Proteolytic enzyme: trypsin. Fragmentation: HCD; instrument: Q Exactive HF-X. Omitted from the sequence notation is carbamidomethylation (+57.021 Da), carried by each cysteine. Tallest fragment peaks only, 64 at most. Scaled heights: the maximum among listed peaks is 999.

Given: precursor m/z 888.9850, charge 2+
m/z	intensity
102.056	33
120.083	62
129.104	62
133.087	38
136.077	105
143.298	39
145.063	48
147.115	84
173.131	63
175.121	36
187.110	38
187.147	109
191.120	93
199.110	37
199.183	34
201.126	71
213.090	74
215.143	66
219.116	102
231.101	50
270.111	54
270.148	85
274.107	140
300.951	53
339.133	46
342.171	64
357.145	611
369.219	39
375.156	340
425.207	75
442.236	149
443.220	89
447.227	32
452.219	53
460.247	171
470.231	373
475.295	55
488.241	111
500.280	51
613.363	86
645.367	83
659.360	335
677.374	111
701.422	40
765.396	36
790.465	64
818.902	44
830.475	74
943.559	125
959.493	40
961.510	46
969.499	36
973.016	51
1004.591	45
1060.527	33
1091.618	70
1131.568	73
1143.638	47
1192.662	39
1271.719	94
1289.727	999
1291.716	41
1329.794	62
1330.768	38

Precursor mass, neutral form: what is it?
Multiplying (m/z − 1.00728) by 2 gives a neutral mass of 1775.955 Da.

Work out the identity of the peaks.
147.115 y_1, 475.295 y_5, 677.374 y_6, 790.465 y_7, 1004.591 y_9, 1091.618 y_10, 1192.662 y_11, 1289.727 y_12, 645.367 y_12 2+, 145.063 b_2, 274.107 b_3, 375.156 b_4, 488.241 b_5, 129.104 y_1-H2O, 659.360 y_6-H2O, 1271.719 y_12-H2O, 357.145 b_4-H2O, 470.231 b_5-H2O, 969.499 b_10-H2O, 460.247 a_5, 187.147 int(TI-CO), 199.110 int(PT), 213.090 int(ET-H2O), 215.143 int(TI), 231.101 int(ET), 500.280 int(PTSTL), 613.363 int(PTSTLI), 102.056 imm E

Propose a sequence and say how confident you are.
SGETIPTSTLIW(+15.99)TAGVK
Confidence: 0.90